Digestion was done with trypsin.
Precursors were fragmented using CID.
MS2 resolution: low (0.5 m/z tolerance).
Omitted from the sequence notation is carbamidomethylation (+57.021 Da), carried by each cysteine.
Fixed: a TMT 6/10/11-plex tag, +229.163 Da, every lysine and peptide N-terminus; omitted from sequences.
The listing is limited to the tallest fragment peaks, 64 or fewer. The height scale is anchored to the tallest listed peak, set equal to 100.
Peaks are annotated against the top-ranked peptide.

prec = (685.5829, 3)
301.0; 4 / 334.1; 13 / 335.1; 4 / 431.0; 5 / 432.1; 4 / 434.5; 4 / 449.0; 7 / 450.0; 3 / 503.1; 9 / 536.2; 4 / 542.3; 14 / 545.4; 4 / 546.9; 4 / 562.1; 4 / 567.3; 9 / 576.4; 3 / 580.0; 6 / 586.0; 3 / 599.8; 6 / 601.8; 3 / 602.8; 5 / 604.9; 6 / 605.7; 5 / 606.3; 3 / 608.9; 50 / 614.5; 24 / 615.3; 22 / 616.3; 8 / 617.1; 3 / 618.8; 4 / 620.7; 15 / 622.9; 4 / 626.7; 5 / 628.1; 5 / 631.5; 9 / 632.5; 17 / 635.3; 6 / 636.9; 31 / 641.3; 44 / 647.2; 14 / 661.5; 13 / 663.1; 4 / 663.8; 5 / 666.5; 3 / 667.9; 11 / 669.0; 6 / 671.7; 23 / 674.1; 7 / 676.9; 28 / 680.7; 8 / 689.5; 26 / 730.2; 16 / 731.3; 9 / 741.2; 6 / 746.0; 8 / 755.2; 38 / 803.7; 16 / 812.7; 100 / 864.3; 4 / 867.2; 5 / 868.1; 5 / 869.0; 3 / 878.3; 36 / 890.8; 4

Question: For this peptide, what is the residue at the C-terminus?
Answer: Aspartate, written D.

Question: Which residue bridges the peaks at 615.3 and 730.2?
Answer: Peak-to-peak difference 114.9; matches aspartate (D), residue mass 115.0.

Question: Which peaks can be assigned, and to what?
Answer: 301.0 [y2] | 334.1 [y3-98] | 503.1 [b7^2] | 542.3 [b12^3] | 567.3 [b8^2] | 608.9 [b14-98^3] | 614.5 [y10-98^2] | 615.3 [b4] | 616.3 [b4 iso1] | 641.3 [b14^3] | 671.7 [y11-98^2] | 689.5 [b10^2] | 730.2 [b5] | 731.3 [b5 iso1] | 746.0 [b11-18^2] | 755.2 [b11^2] | 812.7 [b12^2] | 878.3 [b13^2]

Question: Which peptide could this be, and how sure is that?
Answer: VNGDDHHEEDMDMS[Phospho]D
How sure: confident

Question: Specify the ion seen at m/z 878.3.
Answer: The signal at m/z 878.3 corresponds to b13^2, namely the first 13 residues (VNGDDHHEEDMDM), charge 2+.

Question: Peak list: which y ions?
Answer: y2.